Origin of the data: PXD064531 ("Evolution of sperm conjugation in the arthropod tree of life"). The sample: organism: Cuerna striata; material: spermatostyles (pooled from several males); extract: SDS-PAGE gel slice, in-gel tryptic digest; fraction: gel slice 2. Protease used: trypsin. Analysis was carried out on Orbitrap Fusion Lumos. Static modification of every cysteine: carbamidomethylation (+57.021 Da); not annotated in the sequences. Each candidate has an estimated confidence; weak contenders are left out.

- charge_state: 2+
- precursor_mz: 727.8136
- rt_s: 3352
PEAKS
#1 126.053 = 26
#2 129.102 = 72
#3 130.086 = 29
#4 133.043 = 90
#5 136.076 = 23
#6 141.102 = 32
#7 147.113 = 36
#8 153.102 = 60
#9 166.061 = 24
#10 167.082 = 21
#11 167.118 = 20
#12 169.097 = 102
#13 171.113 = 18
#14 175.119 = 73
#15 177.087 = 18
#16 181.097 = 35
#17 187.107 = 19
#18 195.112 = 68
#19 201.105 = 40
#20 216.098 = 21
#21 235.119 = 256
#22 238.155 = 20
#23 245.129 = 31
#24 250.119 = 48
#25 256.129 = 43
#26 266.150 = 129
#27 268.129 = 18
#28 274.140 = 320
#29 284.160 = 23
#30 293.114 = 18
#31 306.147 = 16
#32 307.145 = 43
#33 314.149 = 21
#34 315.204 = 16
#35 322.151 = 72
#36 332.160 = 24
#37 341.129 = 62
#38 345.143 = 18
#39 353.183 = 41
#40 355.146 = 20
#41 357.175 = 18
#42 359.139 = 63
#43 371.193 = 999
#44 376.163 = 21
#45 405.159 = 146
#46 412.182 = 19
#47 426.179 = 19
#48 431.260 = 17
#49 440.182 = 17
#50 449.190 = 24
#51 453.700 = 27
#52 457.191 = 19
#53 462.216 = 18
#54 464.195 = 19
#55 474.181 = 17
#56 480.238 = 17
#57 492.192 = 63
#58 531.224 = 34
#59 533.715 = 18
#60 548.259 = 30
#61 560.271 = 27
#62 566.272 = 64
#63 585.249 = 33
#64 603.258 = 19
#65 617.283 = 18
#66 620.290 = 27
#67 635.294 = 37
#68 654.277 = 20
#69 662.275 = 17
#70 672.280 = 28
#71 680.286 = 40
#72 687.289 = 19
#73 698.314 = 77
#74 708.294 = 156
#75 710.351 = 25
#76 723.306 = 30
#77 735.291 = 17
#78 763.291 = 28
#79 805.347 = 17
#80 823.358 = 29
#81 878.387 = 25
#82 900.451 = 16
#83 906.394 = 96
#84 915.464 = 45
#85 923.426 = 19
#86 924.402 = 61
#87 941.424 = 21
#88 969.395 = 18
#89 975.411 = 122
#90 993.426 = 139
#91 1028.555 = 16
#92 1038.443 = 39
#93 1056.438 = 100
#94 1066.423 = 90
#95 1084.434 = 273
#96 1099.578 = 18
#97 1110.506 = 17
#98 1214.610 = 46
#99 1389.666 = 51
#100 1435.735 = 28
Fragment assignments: 133.043 (C(cam) immonium) | 141.102 (int. PA-CO) | 167.118 (int. PP-CO) | 169.097 (int. PA) | 177.087 (y2) | 195.112 (int. PP) | 235.119 (b2) | 245.129 (int. PF) | 256.129 (y3-H2O) | 266.150 (int. PPA) | 274.140 (y3) | 314.149 (int. SPF-H2O) | 322.151 (b3) | 332.160 (int. SPF) | 341.129 (int. CPT-H2O) | 353.183 (y4-H2O) | 355.146 (int. CPP) | 359.139 (int. CPT) | 371.193 (y4) | 405.159 (int. PFC) | 412.182 (b7 2+) | 426.179 (int. CPPA) | 453.700 (b8-H2O 2+) | 492.192 (int. SPFC) | 531.224 (y5) | 533.715 (b9-H2O 2+) | 548.259 (b5-H2O) | 566.272 (b5) | 603.258 (int. PFCPT) | 708.294 (b6-H2O) | 763.291 (int. PFCPTC) | 805.347 (b7-H2O) | 823.358 (b7) | 906.394 (b8-H2O) | 924.402 (b8) | 1056.438 (a9) | 1066.423 (b9-H2O) | 1084.434 (b9)
Likeliest peptide: PHSPFCPTCPPAS
P(correct): 99%
PTMs: only the fixed ones | Monoisotopic mass: 1453.6119 Da | Precursor mass error: +0.5 ppm | Explained intensity: 66% | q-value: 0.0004 | Neutral mass: 1453.613 Da | Cleavage: one end was not made by the enzyme | Residues the ladder does not order: P1-H2, P4-F5, C6-P7, A12-S13